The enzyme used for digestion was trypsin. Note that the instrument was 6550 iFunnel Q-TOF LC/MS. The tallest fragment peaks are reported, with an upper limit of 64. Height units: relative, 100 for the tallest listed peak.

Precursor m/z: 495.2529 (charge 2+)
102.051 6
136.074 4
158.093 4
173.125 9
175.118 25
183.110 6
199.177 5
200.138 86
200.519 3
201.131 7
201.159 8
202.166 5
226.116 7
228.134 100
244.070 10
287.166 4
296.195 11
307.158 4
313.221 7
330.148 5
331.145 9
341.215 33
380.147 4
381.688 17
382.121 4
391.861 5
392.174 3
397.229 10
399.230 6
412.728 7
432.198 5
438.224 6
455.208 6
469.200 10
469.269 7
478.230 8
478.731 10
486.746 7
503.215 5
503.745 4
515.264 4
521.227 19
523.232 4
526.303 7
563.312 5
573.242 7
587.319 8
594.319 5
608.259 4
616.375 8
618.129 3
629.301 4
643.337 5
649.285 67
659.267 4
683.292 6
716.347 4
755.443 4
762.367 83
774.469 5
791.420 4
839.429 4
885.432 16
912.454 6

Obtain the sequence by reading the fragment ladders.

The precursor sits at m/z 495.2529 with charge 2+, so the neutral mass is 988.491 Da.

Reading from the C-terminal end, the y series starts at water plus a proton (19.018):
y1 175.118: +156.100 = R
y3 521.227: +346.109 = tentatively C(+57.02) + W, order unknown
y4 649.285: +128.058 = Q
y5 762.367: +113.082 = L/I
Remaining mass between the last y ion and MH+: 227.13 = tentatively A + R, or L/I + N, or Q + V, order unknown

b ions in order from the N-terminus, measured from a proton (1.007):
b2 228.134: +227.127 = tentatively A + R, or L/I + N, or Q + V, order unknown
b3 341.215: +113.081 = L/I
b4 469.269: +128.054 = Q
b5 629.301: +160.032 = C(+57.02)
Last b ion to whole peptide (MH+, less water): 342.19 = tentatively R + W, order unknown

Joining the ladders at b 629.301 and y 175.118: 186.09 = W

Reading, N- to C-terminus: <gap 227.127>LQC(+57.02)WR (unresolved stretches are given as masses). Any L could be I.

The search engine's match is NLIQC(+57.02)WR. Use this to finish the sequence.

Gap 227.127 -> NL (227.127)
Whole peptide: calculated 988.491 Da, measured 988.491.

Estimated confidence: almost certain, 99%
Peak identities: 158.093 -> y1-NH3, 175.118 -> y1, 200.138 -> a2, 228.134 -> b2, 313.221 -> a3, 341.215 -> b3, 381.688 -> y5(2+), 438.224 -> y6(2+), 469.269 -> b4, 486.746 -> p-NH3(2+), 503.215 -> y3-H2O, 515.264 -> LIQC(+57.02) internal, 521.227 -> y3, 629.301 -> b5, 649.285 -> y4, 762.367 -> y5